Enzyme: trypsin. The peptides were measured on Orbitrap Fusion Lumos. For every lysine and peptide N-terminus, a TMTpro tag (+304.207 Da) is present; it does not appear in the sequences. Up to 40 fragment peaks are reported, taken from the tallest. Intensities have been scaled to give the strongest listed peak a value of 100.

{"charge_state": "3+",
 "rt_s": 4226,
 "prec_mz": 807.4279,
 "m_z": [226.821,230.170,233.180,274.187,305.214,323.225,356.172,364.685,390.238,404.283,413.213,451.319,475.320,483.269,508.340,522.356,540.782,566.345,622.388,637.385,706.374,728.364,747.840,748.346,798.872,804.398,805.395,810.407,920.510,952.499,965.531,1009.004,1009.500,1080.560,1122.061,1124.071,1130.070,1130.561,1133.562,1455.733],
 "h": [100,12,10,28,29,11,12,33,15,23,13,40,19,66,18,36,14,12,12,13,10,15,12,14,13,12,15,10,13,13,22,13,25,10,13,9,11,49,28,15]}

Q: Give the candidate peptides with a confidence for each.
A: VAFSGGEFQLN[Deamidated]ADRDGK
ID confidence: 0.99

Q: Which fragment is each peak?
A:
| m/z | ion |
|---|---|
| 305.214 | whole tag |
| 390.238 | y4²⁺ |
| 404.283 | b1 |
| 451.319 | y1 |
| 475.320 | b2 |
| 483.269 | y6²⁺ |
| 508.340 | y2 |
| 540.782 | y7²⁺ |
| 622.388 | b3 |
| 952.499 | b7 |
| 965.531 | y6 |
| 1009.004 | y16²⁺ |
| 1009.500 | y16²⁺ isotope |
| 1080.560 | y7 |
| 1455.733 | b11 |

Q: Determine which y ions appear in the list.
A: y1, y2, y4, y6, y7 and y16.